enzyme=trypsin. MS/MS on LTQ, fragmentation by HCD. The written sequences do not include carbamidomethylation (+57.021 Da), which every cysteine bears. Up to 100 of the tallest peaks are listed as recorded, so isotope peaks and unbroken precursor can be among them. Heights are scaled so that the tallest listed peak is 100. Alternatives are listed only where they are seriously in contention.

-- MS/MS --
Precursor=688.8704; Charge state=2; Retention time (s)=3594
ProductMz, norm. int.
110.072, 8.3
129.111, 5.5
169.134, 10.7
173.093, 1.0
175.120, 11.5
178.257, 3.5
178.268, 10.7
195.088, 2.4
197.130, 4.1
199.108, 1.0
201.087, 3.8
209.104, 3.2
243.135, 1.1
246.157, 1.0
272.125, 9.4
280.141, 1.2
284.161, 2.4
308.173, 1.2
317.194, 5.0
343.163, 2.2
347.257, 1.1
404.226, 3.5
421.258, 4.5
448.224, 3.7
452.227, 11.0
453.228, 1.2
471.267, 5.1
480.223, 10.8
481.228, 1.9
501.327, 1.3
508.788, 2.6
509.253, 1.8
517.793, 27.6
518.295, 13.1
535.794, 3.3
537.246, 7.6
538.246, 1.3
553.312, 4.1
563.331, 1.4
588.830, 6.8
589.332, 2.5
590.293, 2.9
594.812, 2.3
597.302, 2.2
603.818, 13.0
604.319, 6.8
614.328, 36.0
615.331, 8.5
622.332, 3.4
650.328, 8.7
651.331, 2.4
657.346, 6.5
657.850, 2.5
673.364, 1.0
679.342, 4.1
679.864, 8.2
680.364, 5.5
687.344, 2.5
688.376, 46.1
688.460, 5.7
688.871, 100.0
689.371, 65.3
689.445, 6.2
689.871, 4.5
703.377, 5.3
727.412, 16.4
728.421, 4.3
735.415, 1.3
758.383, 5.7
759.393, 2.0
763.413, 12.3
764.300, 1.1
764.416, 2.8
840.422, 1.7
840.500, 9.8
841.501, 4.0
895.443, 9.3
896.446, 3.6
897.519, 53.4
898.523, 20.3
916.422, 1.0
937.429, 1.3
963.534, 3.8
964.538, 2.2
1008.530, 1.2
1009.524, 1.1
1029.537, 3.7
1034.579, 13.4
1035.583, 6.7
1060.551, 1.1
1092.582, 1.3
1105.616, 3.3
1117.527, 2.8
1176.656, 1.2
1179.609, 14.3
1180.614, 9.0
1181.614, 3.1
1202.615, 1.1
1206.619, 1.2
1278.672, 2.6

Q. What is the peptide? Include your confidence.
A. AEAAHGLIPAEAAR [99%]

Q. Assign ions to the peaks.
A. 110.072 = immonium H | 173.093 = a2 | 175.120 = y1 | 195.088 = internal HG | 201.087 = b2 | 209.104 = internal AH | 246.157 = y2 | 272.125 = b3 | 280.141 = internal AAH | 308.173 = internal HGL | 317.194 = y3 | 343.163 = b4 | 421.258 = internal HGLI | 452.227 = a5 | 453.228 = a5 iso1 | 480.223 = b5 | 481.228 = b5 iso1 | 508.788 = y10-H2O 2+ | 509.253 = a6 | 517.793 = y10 2+ | 518.295 = y10 2+ iso1 | 537.246 = b6 | 538.246 = b6 iso1 | 553.312 = y11 2+ | 588.830 = y12 2+ | 589.332 = y12 2+ iso1 | 597.302 = y6-NH3 | 614.328 = y6 | 615.331 = y6 iso1 | 622.332 = a7 | 650.328 = b7 | 651.331 = b7 iso1 | 679.864 = precursor-H2O 2+ | 680.364 = precursor-H2O 2+ iso1 | 688.871 = precursor 2+ | 689.371 = precursor 2+ iso1 | 689.871 = precursor 2+ iso2 | 727.412 = y7 | 728.421 = y7 iso1 | 735.415 = a8 | 763.413 = b8 | 764.416 = b8 iso1 | 840.500 = y8 | 841.501 = y8 iso1 | 897.519 = y9 | 898.523 = y9 iso1 | 1034.579 = y10 | 1035.583 = y10 iso1 | 1060.551 = b11 | 1105.616 = y11 | 1176.656 = y12 | 1202.615 = b13